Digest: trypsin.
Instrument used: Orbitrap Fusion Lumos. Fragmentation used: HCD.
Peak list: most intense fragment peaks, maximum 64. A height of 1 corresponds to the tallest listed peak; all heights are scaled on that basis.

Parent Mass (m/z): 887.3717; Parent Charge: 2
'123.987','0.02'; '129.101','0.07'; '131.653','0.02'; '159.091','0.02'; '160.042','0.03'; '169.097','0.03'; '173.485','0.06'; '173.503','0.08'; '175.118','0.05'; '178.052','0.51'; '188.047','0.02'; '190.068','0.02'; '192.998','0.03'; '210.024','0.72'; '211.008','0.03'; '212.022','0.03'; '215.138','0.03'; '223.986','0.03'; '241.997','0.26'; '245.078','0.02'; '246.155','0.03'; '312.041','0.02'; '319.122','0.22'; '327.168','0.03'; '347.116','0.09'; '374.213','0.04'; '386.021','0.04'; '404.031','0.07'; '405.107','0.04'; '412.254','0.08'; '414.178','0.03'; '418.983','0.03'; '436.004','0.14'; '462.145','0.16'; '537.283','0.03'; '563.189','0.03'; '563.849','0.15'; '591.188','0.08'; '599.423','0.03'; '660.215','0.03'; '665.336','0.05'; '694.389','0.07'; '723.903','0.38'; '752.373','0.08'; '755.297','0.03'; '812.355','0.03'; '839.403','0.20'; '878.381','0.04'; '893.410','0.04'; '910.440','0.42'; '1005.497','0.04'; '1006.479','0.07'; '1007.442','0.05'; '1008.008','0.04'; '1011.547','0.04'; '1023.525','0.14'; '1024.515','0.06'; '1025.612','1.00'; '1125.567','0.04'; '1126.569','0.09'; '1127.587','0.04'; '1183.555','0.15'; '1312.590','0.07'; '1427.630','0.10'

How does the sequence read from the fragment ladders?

The precursor, m/z 887.3717 with charge state 2+, has neutral mass 1772.729 Da.

The y series is read from the C-terminus and starts from water plus a proton (19.018):
y1 175.118: +156.100 = R
y2 246.155: +71.037 = A
y3 374.213: +128.058 = Q
y4 537.283: +163.070 = Y
y5 665.336: +128.053 = Q
y6 752.373: +87.037 = S
y7 839.403: +87.030 = S
y8 910.440: +71.037 = A
y9 1023.525: +113.085 = L/I
y10 1183.555: +160.030 = C(+57.02)
y11 1312.590: +129.035 = E
y12 1427.630: +115.040 = D
What remains between the final y ion and the whole peptide (MH+)? 346.11 = a gap that fits C(+57.02) + W (order open)

b series, reading in from the N-terminus, initial value a proton (1.007):
b2 347.116: +346.109 = a gap that fits C(+57.02) + W (order open)
b3 462.145: +115.029 = D
b4 591.188: +129.043 = E

Combined: [gap 346.109]DEC(cam)LASSQYQAR. These steps give only the mass of each gap. L is written for L/I.

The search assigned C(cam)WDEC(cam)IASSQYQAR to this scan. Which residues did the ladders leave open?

The gap of 346.109 is C(cam)W, calculated 346.110.
Total: 1772.725 Da calculated, 1772.729 Da from the precursor.

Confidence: near certain
Peak labels:
m/z 175.118: y1
m/z 246.155: y2
m/z 374.213: y3
m/z 537.283: y4
m/z 665.336: y5
m/z 752.373: y6
m/z 839.403: y7
m/z 910.440: y8
m/z 1023.525: y9
m/z 1183.555: y10
m/z 1312.590: y11
m/z 1427.630: y12
m/z 347.116: b2
m/z 462.145: b3
m/z 591.188: b4
m/z 893.410: y8-NH3
m/z 1005.497: y9-H2O
m/z 1006.479: y9-NH3
m/z 319.122: a2
m/z 563.189: a4
m/z 878.381: p-H2O++
m/z 405.107: int DEC(cam)
m/z 159.091: Imm-W